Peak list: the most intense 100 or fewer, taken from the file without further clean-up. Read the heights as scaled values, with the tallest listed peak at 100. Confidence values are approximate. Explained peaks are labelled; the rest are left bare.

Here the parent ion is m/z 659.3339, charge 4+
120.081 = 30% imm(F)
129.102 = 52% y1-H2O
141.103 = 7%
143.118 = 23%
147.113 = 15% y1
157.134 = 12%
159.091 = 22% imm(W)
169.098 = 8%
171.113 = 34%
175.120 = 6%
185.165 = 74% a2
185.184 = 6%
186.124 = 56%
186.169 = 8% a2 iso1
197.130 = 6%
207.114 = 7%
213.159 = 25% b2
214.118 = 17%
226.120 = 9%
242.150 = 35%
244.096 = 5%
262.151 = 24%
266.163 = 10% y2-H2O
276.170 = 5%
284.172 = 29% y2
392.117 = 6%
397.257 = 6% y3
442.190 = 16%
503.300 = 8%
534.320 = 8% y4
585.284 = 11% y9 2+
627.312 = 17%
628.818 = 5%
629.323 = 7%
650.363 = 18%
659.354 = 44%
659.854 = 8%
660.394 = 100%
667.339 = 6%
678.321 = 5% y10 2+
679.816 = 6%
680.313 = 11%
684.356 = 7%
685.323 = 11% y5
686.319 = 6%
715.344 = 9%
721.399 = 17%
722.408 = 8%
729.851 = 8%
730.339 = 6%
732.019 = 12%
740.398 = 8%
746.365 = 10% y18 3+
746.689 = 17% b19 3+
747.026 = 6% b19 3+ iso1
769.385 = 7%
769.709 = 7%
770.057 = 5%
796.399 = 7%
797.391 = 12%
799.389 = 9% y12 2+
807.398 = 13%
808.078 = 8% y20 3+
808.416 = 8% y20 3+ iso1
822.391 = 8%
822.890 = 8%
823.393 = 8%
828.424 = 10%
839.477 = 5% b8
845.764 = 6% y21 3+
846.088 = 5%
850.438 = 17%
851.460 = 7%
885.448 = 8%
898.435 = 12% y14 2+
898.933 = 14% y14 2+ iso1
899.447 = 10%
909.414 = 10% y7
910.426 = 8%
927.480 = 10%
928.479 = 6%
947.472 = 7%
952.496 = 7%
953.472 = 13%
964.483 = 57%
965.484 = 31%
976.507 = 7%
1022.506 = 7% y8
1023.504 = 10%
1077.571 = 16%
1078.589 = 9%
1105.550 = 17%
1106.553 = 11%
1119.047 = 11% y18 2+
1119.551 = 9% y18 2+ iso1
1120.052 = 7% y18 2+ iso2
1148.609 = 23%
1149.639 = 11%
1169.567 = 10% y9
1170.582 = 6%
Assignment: VLGKPQTDPTLEWFLSHC[Trioxidation]HIHK
Certainty: 0.90
Also possible: nothing close
Modified residues: trioxidation on C18
Elemental formula: C119H180N32O34S
Precursor error: +0.2 ppm
Organism: Escherichia coli

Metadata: Organisms in this study: Escherichia coli and Saccharomyces cerevisiae. Experimental condition: material: recombinant Trx-Pol32 RBM (aa 248-264) fusion protein expressed in E. coli; treatment: in vitro kinase reaction with TAP-tagged Cdc7. The enzyme used for digestion was trypsin. Acquisition details: instrument Orbitrap Exploris 480, fragmentation HCD.